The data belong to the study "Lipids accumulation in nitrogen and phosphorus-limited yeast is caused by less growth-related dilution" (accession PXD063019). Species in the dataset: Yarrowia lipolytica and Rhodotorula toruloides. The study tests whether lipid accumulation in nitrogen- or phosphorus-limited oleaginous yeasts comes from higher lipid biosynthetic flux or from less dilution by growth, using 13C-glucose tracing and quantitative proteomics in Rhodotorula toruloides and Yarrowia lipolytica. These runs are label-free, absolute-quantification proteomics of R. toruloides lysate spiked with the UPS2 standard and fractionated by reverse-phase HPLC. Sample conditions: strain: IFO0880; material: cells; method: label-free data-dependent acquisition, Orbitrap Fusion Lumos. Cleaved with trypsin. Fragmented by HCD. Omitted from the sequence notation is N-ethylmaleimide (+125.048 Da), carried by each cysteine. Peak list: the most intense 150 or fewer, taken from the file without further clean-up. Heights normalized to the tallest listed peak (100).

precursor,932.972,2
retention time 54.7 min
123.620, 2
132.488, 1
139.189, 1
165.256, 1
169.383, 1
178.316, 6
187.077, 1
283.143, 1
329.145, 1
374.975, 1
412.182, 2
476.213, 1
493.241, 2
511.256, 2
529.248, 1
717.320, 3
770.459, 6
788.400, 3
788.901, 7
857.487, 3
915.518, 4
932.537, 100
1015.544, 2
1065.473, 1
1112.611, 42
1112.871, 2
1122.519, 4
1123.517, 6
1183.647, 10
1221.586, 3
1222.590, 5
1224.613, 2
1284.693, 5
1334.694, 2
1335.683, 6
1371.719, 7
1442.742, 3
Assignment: STSFASTAPSASPGLQLSR
Est. probability: 0.90
Formula: C79H129N23O29
Calculated mass: 1863.9327 Da
Marked peaks: b5-H2O (476.21), y7 (770.46), y8 (857.49), y10 (1015.54), y11 (1112.61), y12 (1183.65), y13 (1284.69), y14 (1371.72), y15 (1442.74)